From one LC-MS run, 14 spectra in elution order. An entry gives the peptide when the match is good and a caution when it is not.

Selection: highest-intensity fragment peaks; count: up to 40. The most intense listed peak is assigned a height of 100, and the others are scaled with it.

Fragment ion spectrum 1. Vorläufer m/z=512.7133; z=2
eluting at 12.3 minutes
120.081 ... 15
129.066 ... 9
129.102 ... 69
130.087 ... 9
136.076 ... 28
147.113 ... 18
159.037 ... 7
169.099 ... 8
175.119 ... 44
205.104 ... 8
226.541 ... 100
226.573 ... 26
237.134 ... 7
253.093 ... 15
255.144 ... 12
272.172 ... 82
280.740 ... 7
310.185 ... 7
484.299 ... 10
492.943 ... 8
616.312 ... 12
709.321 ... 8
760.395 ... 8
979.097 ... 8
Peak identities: 175.119 -> y1 +R, 272.172 -> y2 +P, 616.312 -> y6, 255.144 -> y2-NH3
Call: NM(+15.99)M(+15.99)AASDPR
Certainty: 90%

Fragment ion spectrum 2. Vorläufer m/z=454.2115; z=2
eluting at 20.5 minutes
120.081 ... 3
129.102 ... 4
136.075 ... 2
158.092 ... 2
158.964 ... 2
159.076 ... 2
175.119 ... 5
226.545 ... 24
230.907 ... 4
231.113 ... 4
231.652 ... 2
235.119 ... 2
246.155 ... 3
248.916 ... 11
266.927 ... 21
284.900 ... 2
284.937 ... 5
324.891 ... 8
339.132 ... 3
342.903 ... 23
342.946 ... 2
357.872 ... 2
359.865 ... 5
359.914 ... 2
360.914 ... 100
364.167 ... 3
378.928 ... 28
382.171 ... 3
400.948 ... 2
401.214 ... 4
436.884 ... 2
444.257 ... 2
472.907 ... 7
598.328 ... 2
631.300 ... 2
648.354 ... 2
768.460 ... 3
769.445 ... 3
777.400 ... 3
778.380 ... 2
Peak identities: 175.119 -> y1 +R, 401.214 -> y3 +PE, 631.300 -> y5 +ET, 778.380 -> y6 +F, 158.092 -> y1-NH3, 120.081 -> immonium F
Call: EFETPER
Certainty: 90%

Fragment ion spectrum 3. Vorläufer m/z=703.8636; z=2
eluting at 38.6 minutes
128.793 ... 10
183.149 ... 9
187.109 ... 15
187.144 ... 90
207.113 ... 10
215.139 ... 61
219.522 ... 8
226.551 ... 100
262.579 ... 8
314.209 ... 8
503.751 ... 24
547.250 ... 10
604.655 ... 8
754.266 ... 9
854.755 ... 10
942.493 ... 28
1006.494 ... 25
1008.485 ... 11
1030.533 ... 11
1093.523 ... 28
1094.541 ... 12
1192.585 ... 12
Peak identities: 1006.494 -> y9, 503.751 -> y9^2+, 1093.523 -> y10 +S, 1192.585 -> y11 +V, 215.139 -> b2 +TI, 314.209 -> b3 +V, 942.493 -> y9-CH4SO, 187.144 -> a2, 187.109 -> int(VS)
Call: TIVSPLNTESAM(+15.99)K
Certainty: 90%

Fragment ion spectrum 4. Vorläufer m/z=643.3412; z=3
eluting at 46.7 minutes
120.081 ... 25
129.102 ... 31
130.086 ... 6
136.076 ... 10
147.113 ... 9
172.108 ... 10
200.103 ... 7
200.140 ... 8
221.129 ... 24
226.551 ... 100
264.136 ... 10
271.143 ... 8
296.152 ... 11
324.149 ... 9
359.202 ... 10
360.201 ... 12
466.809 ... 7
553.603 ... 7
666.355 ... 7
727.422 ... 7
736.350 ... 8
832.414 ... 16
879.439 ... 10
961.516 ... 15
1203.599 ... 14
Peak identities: 147.113 -> y1 +K, 832.414 -> y9, 1203.599 -> y12 +EEL, 666.355 -> y13^2+ +K, 200.103 -> b2 +QA, 271.143 -> b3 +A, 129.102 -> y1-H2O, 130.086 -> y1-NH3, 200.140 -> y2-H2O, 172.108 -> a2
Call: QAAVNIKEELGNSGADLAK
Certainty: 90%

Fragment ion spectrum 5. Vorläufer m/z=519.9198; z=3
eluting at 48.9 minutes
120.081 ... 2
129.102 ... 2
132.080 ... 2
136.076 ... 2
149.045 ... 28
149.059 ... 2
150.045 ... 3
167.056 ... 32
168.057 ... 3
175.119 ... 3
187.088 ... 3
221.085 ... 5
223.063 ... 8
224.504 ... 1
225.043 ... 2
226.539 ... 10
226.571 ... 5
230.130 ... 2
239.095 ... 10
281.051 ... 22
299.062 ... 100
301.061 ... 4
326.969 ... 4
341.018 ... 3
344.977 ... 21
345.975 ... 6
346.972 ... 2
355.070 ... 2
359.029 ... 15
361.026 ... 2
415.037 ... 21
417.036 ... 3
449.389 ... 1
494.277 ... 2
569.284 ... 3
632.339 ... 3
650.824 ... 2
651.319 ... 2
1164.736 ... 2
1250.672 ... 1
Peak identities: 175.119 -> y1 +R, 632.339 -> y6, 569.284 -> y11^2+, 650.824 -> y12^2+ +Y, 230.130 -> a2, 136.076 -> immonium Y
Call: AWYGPDHVSLAADR
Certainty: 90%

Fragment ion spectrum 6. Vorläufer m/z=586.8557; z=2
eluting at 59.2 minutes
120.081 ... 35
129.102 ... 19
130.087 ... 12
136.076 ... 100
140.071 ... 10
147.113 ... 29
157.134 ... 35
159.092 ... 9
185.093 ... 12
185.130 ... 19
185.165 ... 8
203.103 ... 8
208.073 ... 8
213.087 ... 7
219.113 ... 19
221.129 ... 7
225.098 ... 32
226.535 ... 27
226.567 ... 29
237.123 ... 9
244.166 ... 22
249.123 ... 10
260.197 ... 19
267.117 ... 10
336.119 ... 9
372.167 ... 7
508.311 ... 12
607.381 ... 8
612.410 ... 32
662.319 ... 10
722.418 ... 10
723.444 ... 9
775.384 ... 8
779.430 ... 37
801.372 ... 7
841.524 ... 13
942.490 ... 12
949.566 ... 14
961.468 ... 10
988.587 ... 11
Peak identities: 147.113 -> y1 +K, 260.197 -> y2 +I, 612.410 -> y6, 841.524 -> y8 +TQ, 988.587 -> y9 +F, 185.130 -> b2 +AI, 129.102 -> y1-H2O, 130.087 -> y1-NH3, 723.444 -> y7-NH3, 157.134 -> a2, 120.081 -> immonium F
Call: AIFTQPVGVIK
Certainty: 99%

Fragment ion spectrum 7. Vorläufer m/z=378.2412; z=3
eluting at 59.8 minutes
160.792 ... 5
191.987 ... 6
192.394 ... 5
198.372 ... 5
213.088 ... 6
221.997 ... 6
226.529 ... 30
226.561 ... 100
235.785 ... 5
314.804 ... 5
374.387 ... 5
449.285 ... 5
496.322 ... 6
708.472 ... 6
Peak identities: 496.322 -> y4, 708.472 -> y6 +LV
Call: VPDILVVHLK
Certainty: 60%
Close rivals: something else (confidence 40%)

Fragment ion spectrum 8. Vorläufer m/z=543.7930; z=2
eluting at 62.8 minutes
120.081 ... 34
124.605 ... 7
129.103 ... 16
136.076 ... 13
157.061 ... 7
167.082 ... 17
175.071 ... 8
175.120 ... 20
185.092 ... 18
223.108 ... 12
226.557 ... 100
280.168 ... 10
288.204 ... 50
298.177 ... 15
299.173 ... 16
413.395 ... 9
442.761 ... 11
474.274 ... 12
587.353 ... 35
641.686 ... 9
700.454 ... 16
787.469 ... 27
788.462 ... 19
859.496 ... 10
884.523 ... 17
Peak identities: 175.120 -> y1 +R, 288.204 -> y2 +L, 474.274 -> y4 +AD, 587.353 -> y5 +L, 787.469 -> y7 +SI, 884.523 -> y8 +P, 442.761 -> y8^2+, 175.071 -> a2, 280.168 -> int(PSI-H2O), 298.177 -> int(PSI)
Call: SDPSILADLR
Certainty: 99%

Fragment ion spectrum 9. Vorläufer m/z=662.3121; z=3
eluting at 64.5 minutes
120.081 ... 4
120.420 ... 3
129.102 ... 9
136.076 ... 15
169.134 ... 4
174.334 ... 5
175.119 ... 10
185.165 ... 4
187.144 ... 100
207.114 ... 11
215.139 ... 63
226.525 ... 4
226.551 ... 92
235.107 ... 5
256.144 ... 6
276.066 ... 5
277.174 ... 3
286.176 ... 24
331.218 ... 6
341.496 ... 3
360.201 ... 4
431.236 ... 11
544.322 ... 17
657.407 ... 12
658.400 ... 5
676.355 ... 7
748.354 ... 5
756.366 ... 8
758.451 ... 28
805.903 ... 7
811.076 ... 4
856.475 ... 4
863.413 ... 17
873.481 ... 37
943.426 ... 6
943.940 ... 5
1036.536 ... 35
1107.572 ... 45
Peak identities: 175.119 -> y1 +R, 331.218 -> y2 +R, 676.355 -> y12^2+, 756.366 -> y13^2+ +C(+57.02), 805.903 -> y14^2+ +V, 863.413 -> y15^2+ +D, 943.426 -> y16^2+ +C(+57.02), 136.076 -> immonium Y
Call: VC(+57.02)DVC(+57.02)GAYLSVLDSDRR
Certainty: 90%
Further peaks fit a co-eluting peptide: TLAYDTILANAR, 2+, precursor 661.36. Ions: 215.139 -> b2, 286.176 -> b3, 360.201 -> y3, 431.236 -> y4, 544.322 -> y5, 657.407 -> y6, 758.451 -> y7, 873.481 -> y8, 1036.536 -> y9, 1107.572 -> y10

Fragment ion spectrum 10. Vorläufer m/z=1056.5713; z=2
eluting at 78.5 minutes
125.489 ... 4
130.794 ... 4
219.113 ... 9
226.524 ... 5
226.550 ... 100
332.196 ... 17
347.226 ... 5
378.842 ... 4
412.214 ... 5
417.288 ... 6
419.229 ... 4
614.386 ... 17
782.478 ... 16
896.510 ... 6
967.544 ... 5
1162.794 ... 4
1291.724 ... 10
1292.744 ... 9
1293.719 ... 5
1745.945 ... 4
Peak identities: 347.226 -> y3 +TVK, 614.386 -> y6 +PGI, 782.478 -> y8 +PA, 896.510 -> y9 +N, 967.544 -> y10 +A, 1291.724 -> y13 +PNL, 219.113 -> b2 +FA, 332.196 -> b3 +L
Call: FALISSSDPNLANPAPGITVK
Certainty: 90%

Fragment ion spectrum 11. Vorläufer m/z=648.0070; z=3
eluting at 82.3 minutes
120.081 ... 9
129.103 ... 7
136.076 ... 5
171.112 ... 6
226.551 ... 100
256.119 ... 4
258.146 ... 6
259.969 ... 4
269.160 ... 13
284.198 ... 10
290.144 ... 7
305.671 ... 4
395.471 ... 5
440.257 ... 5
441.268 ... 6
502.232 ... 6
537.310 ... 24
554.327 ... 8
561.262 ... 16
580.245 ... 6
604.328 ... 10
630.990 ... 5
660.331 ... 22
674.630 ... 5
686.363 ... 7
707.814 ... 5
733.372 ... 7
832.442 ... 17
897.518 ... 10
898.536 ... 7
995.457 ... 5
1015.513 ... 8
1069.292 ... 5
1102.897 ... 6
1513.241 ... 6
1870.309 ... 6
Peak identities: 290.144 -> y2 +DR, 561.262 -> y5 +GVD, 660.331 -> y6 +V, 1015.513 -> y9 +NQI, 604.328 -> y16^3+, 502.232 -> b4
Call: MEQLLALQNQIVGVDDR
Certainty: 90%

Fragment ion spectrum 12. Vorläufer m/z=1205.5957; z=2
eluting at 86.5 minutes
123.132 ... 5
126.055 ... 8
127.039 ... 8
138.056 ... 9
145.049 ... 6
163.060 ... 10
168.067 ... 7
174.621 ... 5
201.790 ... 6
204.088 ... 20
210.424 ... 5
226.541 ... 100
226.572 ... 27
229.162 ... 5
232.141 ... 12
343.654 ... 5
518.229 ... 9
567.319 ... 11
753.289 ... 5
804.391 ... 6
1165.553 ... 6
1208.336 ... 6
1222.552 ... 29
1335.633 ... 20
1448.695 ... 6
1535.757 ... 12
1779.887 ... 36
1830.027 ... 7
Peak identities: 232.141 -> y2 +GR, 1165.553 -> y11, 1222.552 -> y12 +G, 1335.633 -> y13 +I, 1448.695 -> y14 +I, 1535.757 -> y15 +S, 1779.887 -> y17 +PF, 567.319 -> b6-CH4SO
Call: ILGEAM(+15.99)PFSIIGSTEEVTTADGR
Certainty: 90%

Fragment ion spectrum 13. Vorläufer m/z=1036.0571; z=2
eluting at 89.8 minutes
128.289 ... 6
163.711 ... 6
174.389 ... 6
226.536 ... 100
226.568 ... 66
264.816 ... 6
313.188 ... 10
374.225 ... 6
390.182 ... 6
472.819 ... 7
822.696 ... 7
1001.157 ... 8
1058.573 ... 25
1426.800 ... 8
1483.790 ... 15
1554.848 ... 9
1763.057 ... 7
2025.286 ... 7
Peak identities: 1058.573 -> y10, 1426.800 -> y14, 1483.790 -> y15 +G, 1554.848 -> y16 +A, 313.188 -> b3 +VVN
Call: VVNFGAGPSALPVSVLEEASK
Certainty: 90%

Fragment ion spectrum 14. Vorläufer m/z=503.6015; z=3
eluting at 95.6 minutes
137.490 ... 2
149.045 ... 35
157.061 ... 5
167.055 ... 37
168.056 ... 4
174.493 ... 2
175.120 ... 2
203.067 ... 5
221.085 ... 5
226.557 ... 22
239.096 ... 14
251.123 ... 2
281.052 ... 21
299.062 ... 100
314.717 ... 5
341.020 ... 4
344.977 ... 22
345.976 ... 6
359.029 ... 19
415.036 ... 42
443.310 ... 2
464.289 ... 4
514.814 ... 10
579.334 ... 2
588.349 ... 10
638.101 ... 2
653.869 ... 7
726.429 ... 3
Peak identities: 175.120 -> y1 +R, 314.717 -> y5^2+, 464.289 -> y8^2+ +ALD, 514.814 -> y9^2+ +T, 588.349 -> y10^2+ +F, 653.869 -> y11^2+ +M, 203.067 -> b2 +SD, 726.429 -> y6-NH3
Call: SDMFTALDALLRR
Certainty: 90%

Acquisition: Sample organism: Fomitopsis pinicola. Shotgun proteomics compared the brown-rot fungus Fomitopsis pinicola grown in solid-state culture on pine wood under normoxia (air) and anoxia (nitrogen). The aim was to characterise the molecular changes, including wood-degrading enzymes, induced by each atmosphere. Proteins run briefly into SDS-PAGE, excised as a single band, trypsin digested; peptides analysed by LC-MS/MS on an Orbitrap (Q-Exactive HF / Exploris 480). Enzyme: trypsin. The instrument was Orbitrap Exploris 480.